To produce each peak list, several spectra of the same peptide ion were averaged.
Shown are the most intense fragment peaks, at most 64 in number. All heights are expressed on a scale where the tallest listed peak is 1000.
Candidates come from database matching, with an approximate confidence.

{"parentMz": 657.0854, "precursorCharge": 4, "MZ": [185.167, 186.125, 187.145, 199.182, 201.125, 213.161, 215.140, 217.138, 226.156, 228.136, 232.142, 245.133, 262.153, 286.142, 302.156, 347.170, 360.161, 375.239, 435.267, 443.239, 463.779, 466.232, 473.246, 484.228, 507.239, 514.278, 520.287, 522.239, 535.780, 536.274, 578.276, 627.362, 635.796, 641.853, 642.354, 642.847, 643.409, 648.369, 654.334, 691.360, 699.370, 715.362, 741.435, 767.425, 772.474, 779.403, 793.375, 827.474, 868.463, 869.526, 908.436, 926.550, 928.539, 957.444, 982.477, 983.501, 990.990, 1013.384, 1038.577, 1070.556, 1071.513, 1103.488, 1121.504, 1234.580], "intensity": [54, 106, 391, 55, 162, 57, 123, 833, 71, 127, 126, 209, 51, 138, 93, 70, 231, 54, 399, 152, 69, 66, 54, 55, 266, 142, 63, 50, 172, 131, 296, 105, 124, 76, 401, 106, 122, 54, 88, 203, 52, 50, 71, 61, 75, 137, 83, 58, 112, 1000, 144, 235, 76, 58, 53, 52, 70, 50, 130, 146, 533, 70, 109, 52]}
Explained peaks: 772.47 -> y(7), 869.53 -> y(8) +P, 435.27 -> y(8)++, 245.13 -> b(2) +ML, 360.16 -> b(3) +D, 473.25 -> b(4) +L, 217.14 -> a(2)
Suggested sequence: MLDLICPKEQPC[Carbamidomethyl]DNVPATRPTVK (60%) or another sequence or form (40%)

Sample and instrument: Sample: Escherichia coli. Precursor fragmentation: HCD.